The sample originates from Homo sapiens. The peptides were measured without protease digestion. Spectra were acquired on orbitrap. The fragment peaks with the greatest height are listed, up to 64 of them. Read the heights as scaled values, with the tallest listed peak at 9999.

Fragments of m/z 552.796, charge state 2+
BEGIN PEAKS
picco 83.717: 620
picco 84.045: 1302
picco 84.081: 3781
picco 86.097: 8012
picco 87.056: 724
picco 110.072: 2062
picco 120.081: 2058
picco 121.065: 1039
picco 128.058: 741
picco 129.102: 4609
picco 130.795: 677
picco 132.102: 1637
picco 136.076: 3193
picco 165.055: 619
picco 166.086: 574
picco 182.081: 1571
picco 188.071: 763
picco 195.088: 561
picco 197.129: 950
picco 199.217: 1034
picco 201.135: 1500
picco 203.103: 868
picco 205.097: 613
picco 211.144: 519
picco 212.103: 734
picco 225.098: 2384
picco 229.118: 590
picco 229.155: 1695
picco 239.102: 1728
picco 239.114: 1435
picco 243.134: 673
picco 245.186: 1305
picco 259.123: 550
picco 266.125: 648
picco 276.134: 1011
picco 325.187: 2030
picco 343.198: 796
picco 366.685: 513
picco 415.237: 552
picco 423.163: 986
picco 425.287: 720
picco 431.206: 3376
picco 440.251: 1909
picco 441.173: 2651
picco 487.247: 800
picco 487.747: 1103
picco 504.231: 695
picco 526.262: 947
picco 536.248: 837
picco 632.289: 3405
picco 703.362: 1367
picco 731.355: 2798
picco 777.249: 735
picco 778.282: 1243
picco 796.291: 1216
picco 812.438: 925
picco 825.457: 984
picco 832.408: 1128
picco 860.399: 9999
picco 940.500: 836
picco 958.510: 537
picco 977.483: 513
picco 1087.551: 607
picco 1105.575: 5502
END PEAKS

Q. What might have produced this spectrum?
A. THQHQVELI [99%]

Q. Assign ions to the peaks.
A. immonium E-H2O (84.045) | immonium L/I (86.097) | immonium H (110.072) | y1 (132.102) | b2 (239.114) | y2 (245.186) | b8²⁺ (487.247) | b4 (504.231) | b5 (632.289) | a6 (703.362) | b6 (731.355) | a7 (832.408) | b7 (860.399)

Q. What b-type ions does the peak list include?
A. b2, b4, b5, b6, b7 and b8.

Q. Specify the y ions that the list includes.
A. y1 and y2.